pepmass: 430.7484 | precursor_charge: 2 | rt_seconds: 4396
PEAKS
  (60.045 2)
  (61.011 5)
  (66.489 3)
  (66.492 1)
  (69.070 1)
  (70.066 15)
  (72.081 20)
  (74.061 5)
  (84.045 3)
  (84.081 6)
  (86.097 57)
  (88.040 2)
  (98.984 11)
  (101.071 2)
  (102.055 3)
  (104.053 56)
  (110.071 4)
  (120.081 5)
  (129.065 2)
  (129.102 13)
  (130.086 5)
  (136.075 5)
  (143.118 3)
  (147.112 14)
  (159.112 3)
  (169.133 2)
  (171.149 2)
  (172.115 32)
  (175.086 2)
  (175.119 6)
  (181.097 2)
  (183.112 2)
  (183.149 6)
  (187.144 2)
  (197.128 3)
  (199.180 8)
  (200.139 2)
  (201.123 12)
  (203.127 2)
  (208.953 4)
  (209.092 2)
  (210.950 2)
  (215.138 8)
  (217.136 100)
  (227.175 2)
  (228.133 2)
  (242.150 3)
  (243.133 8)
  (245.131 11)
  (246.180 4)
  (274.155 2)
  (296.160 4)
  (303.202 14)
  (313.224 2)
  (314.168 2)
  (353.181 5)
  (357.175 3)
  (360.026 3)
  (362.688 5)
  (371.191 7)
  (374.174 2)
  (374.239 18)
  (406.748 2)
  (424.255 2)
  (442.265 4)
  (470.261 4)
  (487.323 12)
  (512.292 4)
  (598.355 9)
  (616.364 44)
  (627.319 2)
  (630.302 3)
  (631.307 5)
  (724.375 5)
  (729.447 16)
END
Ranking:
1. MIEIAGVK: firm, 99%
Modified residues: none; Formula: C38H69N9O11S; Monoisotopic mass: 859.4837 Da; Error: -1.7 ppm; Matched intensity: 68%; Bonds covered: 7 of 7; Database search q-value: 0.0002; Species: Mus musculus; Specificity: one end was not made by the enzyme
Annotated peaks: y1 at 147.112, y2 at 246.180, y3 at 303.202, y4 at 374.239, y5 at 487.323, y6 at 616.364, y7 at 729.447, b2 at 245.131, b3 at 374.174, y1-H2O at 129.102, y1-NH3 at 130.086, y6-H2O at 598.355, a2 at 217.136, int AG-CO at 101.071, int AG at 129.065, int IE-CO at 215.138, int AGV at 228.133, int IAG at 242.150, int IE at 243.133, int EIA-H2O at 296.160, int EIA at 314.168, int EIAG at 371.191, Imm-V at 72.081, Imm-E-H2O at 84.045, Imm-K-NH3 at 84.081, Imm-L/I at 86.097, Imm-E at 102.055, Imm-M at 104.053

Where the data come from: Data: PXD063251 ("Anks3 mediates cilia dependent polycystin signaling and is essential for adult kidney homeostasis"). Species of origin: Mus musculus. Experimental condition: strain: Pkd1 flox/flox; Pax8rtTA; TetOCre; material: primary kidney cell culture; extract: anti-Anks3 immunoprecipitate, 75 kDa gel band. The peptides result from digestion with trypsin. Spectra were acquired on Q Exactive Plus.